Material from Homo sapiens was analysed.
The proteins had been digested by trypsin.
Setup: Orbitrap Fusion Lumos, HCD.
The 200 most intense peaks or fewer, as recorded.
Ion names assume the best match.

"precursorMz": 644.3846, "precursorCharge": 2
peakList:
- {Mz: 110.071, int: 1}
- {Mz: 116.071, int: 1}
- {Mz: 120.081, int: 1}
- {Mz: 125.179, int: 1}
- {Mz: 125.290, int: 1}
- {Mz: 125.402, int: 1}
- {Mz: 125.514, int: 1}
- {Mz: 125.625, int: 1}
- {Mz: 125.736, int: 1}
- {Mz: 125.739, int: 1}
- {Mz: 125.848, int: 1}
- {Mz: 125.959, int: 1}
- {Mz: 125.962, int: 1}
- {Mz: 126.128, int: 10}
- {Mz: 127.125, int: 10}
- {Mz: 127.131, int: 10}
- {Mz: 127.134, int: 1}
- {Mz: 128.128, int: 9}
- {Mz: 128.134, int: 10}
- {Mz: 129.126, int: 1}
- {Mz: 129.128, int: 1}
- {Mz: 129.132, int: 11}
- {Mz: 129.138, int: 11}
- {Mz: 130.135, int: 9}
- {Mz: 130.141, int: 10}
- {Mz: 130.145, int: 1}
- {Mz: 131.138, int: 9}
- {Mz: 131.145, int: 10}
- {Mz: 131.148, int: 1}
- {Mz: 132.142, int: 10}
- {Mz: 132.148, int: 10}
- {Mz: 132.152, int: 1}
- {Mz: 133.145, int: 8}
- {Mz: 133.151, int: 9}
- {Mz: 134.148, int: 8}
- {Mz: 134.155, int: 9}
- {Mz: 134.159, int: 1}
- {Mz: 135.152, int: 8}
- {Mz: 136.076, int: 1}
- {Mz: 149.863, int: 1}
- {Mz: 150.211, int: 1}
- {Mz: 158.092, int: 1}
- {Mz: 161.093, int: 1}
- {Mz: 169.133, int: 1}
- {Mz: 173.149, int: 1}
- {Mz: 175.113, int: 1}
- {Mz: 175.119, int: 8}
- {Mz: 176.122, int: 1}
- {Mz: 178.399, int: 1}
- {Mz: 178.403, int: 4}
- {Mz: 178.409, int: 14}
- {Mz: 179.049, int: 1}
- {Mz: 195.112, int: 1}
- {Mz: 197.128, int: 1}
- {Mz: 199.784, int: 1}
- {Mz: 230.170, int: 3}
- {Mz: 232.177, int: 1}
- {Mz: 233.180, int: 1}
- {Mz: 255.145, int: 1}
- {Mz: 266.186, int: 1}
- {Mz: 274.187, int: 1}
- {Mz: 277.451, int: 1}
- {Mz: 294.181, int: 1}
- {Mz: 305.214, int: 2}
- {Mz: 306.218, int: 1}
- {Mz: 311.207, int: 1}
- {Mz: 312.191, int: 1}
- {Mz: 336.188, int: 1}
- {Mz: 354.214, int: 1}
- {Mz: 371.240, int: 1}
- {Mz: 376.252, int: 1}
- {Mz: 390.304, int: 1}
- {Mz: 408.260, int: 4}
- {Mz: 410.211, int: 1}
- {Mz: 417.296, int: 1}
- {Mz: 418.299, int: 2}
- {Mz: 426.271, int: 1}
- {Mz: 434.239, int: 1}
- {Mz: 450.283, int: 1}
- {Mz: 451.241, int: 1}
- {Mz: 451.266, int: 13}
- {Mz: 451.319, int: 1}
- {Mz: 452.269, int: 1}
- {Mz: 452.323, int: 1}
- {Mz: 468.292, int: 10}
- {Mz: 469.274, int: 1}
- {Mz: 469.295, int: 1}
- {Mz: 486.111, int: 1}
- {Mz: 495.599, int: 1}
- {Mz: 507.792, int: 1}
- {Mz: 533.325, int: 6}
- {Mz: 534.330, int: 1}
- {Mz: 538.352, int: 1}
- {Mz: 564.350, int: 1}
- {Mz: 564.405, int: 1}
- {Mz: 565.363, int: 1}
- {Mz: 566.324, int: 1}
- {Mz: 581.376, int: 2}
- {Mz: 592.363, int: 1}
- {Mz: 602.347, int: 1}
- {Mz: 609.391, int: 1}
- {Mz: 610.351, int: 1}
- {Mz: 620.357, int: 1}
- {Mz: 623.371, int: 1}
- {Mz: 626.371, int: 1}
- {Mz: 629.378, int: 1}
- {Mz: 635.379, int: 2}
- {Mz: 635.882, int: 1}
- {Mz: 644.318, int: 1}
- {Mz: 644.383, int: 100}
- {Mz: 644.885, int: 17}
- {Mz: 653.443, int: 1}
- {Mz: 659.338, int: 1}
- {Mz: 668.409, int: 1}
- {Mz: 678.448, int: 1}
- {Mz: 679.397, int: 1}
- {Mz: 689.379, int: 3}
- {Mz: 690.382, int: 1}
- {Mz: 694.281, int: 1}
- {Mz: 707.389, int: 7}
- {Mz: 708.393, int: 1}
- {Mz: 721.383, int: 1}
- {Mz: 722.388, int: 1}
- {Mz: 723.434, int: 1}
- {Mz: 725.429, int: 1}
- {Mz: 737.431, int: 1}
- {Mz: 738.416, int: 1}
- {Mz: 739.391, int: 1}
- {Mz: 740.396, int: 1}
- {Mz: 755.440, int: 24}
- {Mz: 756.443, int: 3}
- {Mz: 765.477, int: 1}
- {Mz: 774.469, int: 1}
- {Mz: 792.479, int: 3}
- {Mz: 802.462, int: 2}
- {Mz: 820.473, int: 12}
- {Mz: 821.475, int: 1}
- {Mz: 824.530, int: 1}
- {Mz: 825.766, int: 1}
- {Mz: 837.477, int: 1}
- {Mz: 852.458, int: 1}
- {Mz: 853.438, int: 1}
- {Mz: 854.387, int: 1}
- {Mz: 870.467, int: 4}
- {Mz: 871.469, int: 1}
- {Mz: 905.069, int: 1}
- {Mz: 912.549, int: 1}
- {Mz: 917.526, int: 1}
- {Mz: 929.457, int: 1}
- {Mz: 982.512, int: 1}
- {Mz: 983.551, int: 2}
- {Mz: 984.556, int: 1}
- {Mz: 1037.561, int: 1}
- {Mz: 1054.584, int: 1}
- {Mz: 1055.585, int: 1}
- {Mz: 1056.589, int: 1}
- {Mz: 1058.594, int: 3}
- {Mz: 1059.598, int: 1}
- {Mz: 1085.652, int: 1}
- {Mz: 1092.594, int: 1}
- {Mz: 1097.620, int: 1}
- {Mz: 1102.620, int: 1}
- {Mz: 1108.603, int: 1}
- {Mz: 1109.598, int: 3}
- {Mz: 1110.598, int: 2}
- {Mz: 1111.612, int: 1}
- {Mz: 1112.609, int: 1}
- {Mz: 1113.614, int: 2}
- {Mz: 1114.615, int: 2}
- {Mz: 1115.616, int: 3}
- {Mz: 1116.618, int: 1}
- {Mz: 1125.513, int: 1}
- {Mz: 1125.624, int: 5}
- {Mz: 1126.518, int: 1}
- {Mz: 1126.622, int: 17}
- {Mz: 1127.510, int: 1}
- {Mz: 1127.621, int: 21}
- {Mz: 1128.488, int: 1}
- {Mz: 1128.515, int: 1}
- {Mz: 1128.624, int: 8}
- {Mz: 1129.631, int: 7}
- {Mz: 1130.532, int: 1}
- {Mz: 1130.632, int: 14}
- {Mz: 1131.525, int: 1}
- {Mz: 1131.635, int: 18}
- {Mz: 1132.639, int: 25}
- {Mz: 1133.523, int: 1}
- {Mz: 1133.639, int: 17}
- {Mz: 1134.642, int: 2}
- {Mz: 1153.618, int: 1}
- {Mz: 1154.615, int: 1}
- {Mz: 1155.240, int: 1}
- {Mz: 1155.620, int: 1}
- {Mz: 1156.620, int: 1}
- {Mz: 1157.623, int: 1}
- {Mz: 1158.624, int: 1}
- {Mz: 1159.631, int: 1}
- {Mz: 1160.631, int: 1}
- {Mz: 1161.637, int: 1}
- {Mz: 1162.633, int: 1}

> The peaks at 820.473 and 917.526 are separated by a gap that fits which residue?
The gap is 97.053, which matches proline (P), residue mass 97.053.

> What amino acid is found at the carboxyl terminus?
Arginine (R).

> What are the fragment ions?
y1 at 175.12; y2 at 274.19; y3 at 371.24; y4 at 468.29; y5 at 581.38; y6 at 668.41; y7 at 755.44; y8 at 870.47; b1 at 418.30; b2 at 533.33; b3 at 620.36; b4 at 707.39; b5 at 820.47; b6 at 917.53; y1-NH3 at 158.09; y3-NH3 at 354.21; y4-H2O at 450.28; y4-NH3 at 451.27; y5-NH3 at 564.35; y7-H2O at 737.43; y7-NH3 at 738.42; y8-H2O at 852.46; y8-NH3 at 853.44; b3-H2O at 602.35; b4-H2O at 689.38; b5-H2O at 802.46; a1 at 390.30; a3 at 592.36; a4 at 679.40; a5 at 792.48; prec-H2O++ at 635.38; prec++ at 644.38; int(PPV) at 294.18; tag ion at 305.21; tag reporter at 126.13; tag reporter at 127.13; tag reporter at 127.13; tag reporter at 127.13; tag reporter at 128.13; tag reporter at 128.13; tag reporter at 129.13; tag reporter at 129.13; tag reporter at 129.13; tag reporter at 129.14; tag reporter at 130.14; tag reporter at 130.14; tag reporter at 130.15; tag reporter at 131.14; tag reporter at 131.15; tag reporter at 131.15; tag reporter at 132.14; tag reporter at 132.15; tag reporter at 132.15; tag reporter at 133.15; tag reporter at 133.15; tag reporter at 134.15; tag reporter at 134.16; tag reporter at 134.16; tag reporter at 135.15; y1 isotope at 176.12; tag ion isotope at 306.22; y4-NH3 isotope at 452.27; y4 isotope at 469.30; b2 isotope at 534.33; prec-H2O++ isotope at 635.88; prec++ isotope at 644.89; b4-H2O isotope at 690.38; b4 isotope at 708.39; y7 isotope at 756.44; b5 isotope at 821.48; y8 isotope at 871.47

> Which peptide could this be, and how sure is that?
(+304.21)-LDSSLPPVR
Conf.: 99%
Other contenders: nothing close